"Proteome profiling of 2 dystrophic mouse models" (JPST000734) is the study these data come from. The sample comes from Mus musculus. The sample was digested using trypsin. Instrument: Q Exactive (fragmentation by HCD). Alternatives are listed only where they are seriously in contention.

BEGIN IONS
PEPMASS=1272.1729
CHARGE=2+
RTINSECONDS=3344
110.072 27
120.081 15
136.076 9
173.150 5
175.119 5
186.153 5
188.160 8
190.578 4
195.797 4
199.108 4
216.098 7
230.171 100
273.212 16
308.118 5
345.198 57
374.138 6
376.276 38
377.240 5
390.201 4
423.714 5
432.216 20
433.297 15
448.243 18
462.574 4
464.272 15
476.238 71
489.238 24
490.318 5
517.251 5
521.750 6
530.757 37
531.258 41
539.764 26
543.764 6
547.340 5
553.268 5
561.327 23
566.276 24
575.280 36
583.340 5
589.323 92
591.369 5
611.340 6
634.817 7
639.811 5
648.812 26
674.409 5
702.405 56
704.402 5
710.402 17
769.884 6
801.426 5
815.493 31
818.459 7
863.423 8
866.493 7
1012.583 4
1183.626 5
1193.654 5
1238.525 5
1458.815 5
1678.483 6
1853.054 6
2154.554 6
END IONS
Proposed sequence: (+229.16)-DMIILPEM(+15.99)VGSM(+15.99)VGVYNGK(+229.16) (secure, 99%)
PTMs: a TMT 6/10/11-plex tag on the N-terminus, oxidation on M8, oxidation on M12 and a TMT 6/10/11-plex tag on K19; Chemical formula: C106[13C]8H189N23[15N]2O33S3; Explained intensity: 52%; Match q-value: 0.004; Organism: Mus musculus; Measured neutral mass: 2542.331 Da
What each peak is: 376.276 y1 | 433.297 y2 | 547.340 y3 | 710.402 y4 | 866.493 y6 | 345.198 b1 | 476.238 b2 | 589.323 b3 | 702.405 b4 | 815.493 b5 | 448.243 a2 | 561.327 a3 | 674.409 a4 | 374.138 int. PEM(+15.99) | 136.076 Y immonium | 230.171 cleaved tag